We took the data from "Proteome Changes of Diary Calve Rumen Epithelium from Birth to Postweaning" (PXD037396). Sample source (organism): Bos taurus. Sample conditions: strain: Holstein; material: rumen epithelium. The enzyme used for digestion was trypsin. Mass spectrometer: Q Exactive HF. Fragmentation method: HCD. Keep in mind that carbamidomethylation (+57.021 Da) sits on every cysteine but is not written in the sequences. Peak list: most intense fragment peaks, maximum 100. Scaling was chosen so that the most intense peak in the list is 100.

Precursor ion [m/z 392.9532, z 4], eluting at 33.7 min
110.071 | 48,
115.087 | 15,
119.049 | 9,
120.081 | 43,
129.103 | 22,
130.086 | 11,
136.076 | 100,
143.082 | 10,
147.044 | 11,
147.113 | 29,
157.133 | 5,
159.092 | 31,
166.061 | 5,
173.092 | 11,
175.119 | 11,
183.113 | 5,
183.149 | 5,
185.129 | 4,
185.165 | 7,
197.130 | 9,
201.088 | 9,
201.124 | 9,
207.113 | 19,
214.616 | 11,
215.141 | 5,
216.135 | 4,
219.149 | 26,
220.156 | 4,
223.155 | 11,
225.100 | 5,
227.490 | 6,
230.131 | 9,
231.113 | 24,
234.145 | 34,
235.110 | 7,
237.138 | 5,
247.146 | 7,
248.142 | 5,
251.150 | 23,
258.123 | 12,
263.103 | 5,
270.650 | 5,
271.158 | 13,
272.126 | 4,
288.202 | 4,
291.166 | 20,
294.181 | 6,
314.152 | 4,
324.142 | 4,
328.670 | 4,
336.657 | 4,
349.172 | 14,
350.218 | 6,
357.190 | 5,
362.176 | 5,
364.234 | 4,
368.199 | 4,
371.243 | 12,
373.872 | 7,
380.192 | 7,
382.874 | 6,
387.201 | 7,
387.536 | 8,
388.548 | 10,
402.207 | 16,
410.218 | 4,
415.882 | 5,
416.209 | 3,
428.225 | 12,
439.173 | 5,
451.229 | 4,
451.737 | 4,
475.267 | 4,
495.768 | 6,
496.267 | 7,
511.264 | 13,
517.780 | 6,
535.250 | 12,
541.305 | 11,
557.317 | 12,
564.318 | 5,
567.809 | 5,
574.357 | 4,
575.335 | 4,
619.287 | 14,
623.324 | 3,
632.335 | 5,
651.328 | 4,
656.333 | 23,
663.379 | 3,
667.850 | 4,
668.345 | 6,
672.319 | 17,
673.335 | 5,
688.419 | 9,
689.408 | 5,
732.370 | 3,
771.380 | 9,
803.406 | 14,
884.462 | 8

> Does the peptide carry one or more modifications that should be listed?
Yes, the peptide has deamidation on N11.

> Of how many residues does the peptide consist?
Its length is 13 residues.

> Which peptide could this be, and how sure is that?
YAAELHLVHWN(deam)SK - 0.99

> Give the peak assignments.
Y immonium (136.076); H immonium (110.071); y2 (234.145); W immonium (159.092); y1 (147.113); y1-H2O (129.103); a2 (207.113); y5 (672.319); y3 (349.172); y8 2+ (511.264); y4 (535.250); y1-NH3 (130.086); y6 (771.380); y7 (884.462); b2 (235.110); int ELH (380.192); b9 2+ (517.780); int HLV (350.218); y9 2+ (567.809); y10 2+ (632.335); int HWN(deam) (439.173); y2-H2O (216.135); int AAE (272.126); y11 2+ (667.850); int AELH (451.229); y5 2+ (336.657); int LHL (364.234); y10-H2O 2+ (623.324)

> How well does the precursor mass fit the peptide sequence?
Against the calculated m/z of 392.9519, the error is +3.4 ppm.

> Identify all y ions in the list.
y1, y2, y3, y4, y5, y6, y7, y8, y9, y10 and y11.

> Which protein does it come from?
Carbonic anhydrase 3 (CA3, Q3SZX4), residues 114 to 126.